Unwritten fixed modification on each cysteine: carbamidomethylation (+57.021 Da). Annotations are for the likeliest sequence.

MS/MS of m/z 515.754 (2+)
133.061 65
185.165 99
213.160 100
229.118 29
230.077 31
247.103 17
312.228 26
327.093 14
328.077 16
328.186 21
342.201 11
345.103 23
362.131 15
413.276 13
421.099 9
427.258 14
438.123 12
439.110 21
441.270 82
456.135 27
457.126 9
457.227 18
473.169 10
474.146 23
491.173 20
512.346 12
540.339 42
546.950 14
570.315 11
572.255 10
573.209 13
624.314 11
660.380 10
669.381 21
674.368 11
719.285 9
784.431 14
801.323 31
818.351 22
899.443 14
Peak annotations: y1 133.061; a2 185.165; b2 213.160; int(VE) 229.118; y2-NH3 230.077; y2 247.103; b3 312.228; int(VEV) 328.186; int(IVE) 342.201; y3-NH3 345.103; y3 362.131; a4 413.276; b4 441.270; int(VEVE) 457.227; y4-NH3 474.146; y4 491.173; a5 512.346; b5 540.339; y5-NH3 573.209; b6 669.381; y6 719.285; y7-NH3 801.323; y7 818.351
Rank 1: VIVEVEDNN 99%
Elemental formula: C43H71N11O18
Intensity explained: 76%
Bond coverage: 7 of 8
Protein's organism: Homo sapiens
Precursor neutral mass: 1029.493 Da
Order not fixed by the main ion series: V1-I2

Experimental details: Taxonomy: Homo sapiens. The fragmentation method was HCD.